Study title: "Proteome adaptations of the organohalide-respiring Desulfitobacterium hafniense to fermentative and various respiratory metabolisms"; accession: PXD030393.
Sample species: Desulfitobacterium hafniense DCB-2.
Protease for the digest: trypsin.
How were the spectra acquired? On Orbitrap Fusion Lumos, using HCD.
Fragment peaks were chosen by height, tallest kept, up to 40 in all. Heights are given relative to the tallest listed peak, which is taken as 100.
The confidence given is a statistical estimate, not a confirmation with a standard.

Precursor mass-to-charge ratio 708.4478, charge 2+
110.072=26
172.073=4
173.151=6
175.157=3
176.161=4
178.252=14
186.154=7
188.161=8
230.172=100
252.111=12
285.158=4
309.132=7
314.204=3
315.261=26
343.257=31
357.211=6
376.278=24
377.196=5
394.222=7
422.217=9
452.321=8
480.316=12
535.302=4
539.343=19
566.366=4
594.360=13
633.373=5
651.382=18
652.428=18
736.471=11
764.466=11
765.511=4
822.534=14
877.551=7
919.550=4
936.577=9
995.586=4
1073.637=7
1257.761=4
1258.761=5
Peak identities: 110.072: immonium H | 172.073: internal NG | 230.172: cleaved tag | 252.111: internal HN | 285.158: internal NGI | 309.132: internal HNG | 315.261: a1 | 343.257: b1 | 376.278: y1 | 422.217: internal HNGI | 452.321: a2 | 480.316: b2 | 539.343: y2 | 566.366: a3 | 594.360: b3 | 633.373: b4-H2O | 651.382: b4 | 652.428: y3 | 736.471: a5 | 764.466: b5 | 765.511: y4 | 822.534: y5 | 877.551: b6 | 919.550: y6-NH3 | 936.577: y6 | 1073.637: y7
Candidate peptides:
* (tmt)-LHNGILYK(tmt) - 99%
Modified residues: a TMT 6/10/11-plex tag on the N-terminus and a TMT 6/10/11-plex tag on K8; Formula: C61[13C]8H112N14[15N]2O15; Backbone bonds with an ion: 7 of 7; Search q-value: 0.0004; From protein: Radical SAM domain protein (Dhaf_4178, B8FTU4); Position in protein: 367-374; Protein's organism: Desulfitobacterium hafniense; Residues whose order the peaks leave open: none